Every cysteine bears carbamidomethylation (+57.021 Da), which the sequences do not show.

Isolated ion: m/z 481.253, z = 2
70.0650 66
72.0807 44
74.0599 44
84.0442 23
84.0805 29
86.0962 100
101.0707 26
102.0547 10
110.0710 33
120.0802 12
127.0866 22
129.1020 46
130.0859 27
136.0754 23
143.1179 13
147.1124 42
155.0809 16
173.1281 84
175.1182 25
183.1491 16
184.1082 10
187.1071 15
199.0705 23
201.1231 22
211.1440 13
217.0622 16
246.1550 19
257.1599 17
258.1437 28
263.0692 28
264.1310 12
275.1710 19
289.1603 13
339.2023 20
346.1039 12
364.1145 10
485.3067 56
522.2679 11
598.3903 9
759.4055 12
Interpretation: M(ox)DTLPIQK
ID confidence: very strong
Elemental formula: C41H72N10O14S | Calculated monoisotopic mass: 960.4950 Da | Intensity explained: 59% | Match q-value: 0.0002 | Source protein: Metalloendopeptidase OMA1, mitochondrial (OMA1, Q96E52) | Location: 501-508 | Observed mass: 960.491 Da
Peak assignments:
mz,ion
147.1124,y1 +K
275.1710,y2 +Q
485.3067,y4 +PI
598.3903,y5 +L
263.0692,b2 +M(ox)D
364.1145,b3 +T
129.1020,y1-H2O
130.0859,y1-NH3
257.1599,y2-H2O
258.1437,y2-NH3
199.0705,b2-CH4SO
346.1039,b3-H2O
339.2023,internal PIQ
70.0650,immonium P
74.0599,immonium T
84.0442,immonium Q-NH3
84.0805,immonium K-NH3
86.0962,immonium L/I
101.0707,immonium Q

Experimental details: Species in the dataset: Caenorhabditis elegans and Homo sapiens. The peptides come from proteins digested with trypsin. Spectra were acquired by HCD fragmentation; the instrument was Q Exactive HF.